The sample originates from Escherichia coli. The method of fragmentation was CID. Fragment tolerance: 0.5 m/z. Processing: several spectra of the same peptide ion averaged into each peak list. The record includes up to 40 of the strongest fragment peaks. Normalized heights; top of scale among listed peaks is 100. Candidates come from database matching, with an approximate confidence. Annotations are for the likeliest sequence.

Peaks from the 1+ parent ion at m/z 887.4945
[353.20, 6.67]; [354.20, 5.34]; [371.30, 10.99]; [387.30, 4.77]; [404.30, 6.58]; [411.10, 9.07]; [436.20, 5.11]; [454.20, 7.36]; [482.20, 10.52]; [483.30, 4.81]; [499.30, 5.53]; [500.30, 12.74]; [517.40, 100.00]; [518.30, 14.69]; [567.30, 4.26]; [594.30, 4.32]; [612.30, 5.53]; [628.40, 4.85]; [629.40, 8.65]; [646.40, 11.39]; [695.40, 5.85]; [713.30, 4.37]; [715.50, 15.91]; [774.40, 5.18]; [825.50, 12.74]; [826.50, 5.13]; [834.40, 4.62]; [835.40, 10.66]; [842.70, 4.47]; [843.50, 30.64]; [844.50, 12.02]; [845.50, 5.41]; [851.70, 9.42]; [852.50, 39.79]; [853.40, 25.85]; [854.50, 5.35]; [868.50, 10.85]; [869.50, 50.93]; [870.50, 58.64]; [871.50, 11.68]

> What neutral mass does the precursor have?
Take the m/z, subtract 1.00728, multiply what remains by 1, and you get 886.487 Da.

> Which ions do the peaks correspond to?
| m/z | ion |
|---|---|
| 404.30 | y4 |
| 517.40 | y5 +L |
| 646.40 | y6 +E |
| 371.30 | b3 +LQE |
| 500.30 | y5-NH3 |
| 629.40 | y6-NH3 |
| 695.40 | b7-H2O |
| 869.50 | prec-H2O |
| 870.50 | prec-NH3 |
| 518.30 | y5 iso1 |

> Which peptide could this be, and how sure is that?
LQELGATR
Conf.: confident, 99%

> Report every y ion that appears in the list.
y4, y5 and y6.

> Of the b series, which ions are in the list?
b3.

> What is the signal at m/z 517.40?
The identity of the m/z 517.40 peak is y5: the last 5 residues (LGATR), charge 1+.

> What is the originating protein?
Large ribosomal subunit protein uL18 (rplR, P0C018), residues 18 to 25.